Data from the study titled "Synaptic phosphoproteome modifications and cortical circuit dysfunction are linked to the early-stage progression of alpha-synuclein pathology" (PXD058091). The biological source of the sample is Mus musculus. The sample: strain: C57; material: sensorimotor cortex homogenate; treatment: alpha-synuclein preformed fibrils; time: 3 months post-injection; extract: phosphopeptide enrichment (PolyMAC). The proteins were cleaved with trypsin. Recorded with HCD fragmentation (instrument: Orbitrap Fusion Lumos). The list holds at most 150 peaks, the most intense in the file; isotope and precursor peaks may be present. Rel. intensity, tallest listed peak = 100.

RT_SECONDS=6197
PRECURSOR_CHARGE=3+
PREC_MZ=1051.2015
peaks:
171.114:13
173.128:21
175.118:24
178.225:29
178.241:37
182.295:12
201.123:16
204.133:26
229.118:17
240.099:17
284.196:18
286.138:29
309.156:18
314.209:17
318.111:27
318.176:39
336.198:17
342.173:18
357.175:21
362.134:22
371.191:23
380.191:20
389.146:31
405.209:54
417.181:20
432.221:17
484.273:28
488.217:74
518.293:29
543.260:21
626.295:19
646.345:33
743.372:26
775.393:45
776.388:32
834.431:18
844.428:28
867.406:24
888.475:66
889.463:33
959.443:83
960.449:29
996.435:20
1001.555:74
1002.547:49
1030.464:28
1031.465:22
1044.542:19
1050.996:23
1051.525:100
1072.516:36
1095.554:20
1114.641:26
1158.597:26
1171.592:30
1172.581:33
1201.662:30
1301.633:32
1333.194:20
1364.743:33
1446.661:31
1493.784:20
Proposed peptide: VGEMAPPNAYTVTDLVEYSIIIEQLSNGK, 99%
Modified residues: none
Calculated monoisotopic mass: 3150.5795 Da
Precursor mass error: +1.0 ppm
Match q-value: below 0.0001
Ion assignments: 488.217 is b5; 1001.555 is y9; 888.475 is y8; 405.209 is y4; 1002.547 is y18-NH3^2; 775.393 is y7; 318.176 is y3; 646.345 is y6; 1364.743 is y12; 1446.661 is b14; 389.146 is GEMA internal; 1201.662 is y11; 286.138 is b3; 518.293 is y5; 1030.464 is b10; 484.273 is IIEQ internal; 318.111 is GEM internal; 204.133 is y2; 1114.641 is y10; 867.406 is b9; 371.191 is IEQ internal; 1031.465 is b10 13C; 173.128 is TV-CO internal; 1493.784 is y13; 417.181 is b4; 380.191 is APPN internal; 309.156 is PPN internal; 229.118 is DL internal; 314.209 is SII internal; 201.123 is TV internal